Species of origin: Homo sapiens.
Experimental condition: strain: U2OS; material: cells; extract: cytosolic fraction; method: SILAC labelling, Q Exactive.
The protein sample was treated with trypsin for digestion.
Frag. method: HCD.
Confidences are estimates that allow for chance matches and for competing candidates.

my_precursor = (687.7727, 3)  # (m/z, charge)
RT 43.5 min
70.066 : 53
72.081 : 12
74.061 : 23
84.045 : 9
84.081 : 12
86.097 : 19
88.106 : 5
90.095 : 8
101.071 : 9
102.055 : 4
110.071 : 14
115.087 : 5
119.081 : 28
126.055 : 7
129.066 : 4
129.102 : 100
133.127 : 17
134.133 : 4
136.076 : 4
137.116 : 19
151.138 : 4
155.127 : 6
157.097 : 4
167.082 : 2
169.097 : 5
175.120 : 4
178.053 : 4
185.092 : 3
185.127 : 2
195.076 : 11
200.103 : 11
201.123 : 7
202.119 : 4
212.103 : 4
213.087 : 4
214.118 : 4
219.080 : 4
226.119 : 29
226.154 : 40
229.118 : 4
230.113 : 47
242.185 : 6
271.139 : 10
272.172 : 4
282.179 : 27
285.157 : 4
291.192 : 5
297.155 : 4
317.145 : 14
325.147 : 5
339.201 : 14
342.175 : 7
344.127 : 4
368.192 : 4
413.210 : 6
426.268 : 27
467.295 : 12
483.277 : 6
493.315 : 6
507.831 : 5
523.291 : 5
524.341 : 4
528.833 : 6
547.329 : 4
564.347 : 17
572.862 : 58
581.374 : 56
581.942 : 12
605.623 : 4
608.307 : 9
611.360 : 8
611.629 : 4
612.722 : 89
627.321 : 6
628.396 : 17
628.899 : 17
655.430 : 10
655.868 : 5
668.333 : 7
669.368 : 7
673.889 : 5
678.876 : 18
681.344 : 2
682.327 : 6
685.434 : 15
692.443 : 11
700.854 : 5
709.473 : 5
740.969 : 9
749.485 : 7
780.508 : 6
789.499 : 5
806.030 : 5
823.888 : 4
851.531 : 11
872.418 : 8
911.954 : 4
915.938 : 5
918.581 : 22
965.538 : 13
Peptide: PKPQLKPKPPVAAKPVIPR, 99%
Molecular formula: C98H169N27O21
Error: -1.1 ppm
Share of listed intensity explained: 45%
Protein: HCLS1-binding protein 3 (HS1BP3, Q53T59)
Neutral mass: 2060.296 Da
Residues whose order the peaks leave open: P1-K2, P3-Q4, P10-V11, P15-I17
Matched peaks: {"P immonium": 70.07, "V immonium": 72.08, "Q-NH3 immonium": 84.05, "K-NH3 immonium": 84.08, "L/I immonium": 86.10, "Q immonium": 101.07, "y1": 175.12, "b2": 226.15, "y2": 272.17, "y5^2": 291.19, "PQL internal": 339.20, "y4-NH3": 467.30, "b9^2": 507.83, "y10^2": 524.34, "b5-NH3": 547.33, "b5": 564.35, "y11^2": 572.86, "y5": 581.37, "y17^3": 612.72, "y12-NH3^2": 628.40, "y12-NH3^2+i": 628.90, "y13^2": 685.43, "b6": 692.44, "y6": 709.47, "b14^2": 740.97, "y14^2": 749.49, "y7": 780.51, "b7": 789.50, "y15^2": 806.03, "y8": 851.53, "y17^2": 918.58}